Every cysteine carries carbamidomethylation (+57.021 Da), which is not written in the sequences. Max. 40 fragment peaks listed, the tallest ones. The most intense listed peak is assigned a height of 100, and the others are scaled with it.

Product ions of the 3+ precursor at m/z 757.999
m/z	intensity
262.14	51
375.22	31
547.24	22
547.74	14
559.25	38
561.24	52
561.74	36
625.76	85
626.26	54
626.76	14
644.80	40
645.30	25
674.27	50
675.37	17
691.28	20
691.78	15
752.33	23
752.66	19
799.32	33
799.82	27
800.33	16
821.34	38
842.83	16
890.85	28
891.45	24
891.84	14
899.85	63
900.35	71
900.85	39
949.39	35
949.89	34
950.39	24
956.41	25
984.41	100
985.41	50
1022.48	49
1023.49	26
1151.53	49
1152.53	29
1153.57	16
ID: AHFSYSDSAGMLSENADLNDK - 45% or TREGNDFYHEMTDSNVLDK as its M+1 isotope - 25% or another sequence or form - 30%
Identified fragments, taking the likeliest candidate:
mz,ion
262.14,y2
625.76,y11++
752.33,precursor-H2O+++
799.32,b15++
949.39,b18++

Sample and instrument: Source organism: Photorhabdus laumondii. The sample was digested using trypsin. Spectrometer: Q Exactive. The fragment scans are low resolution (about ±0.5 m/z).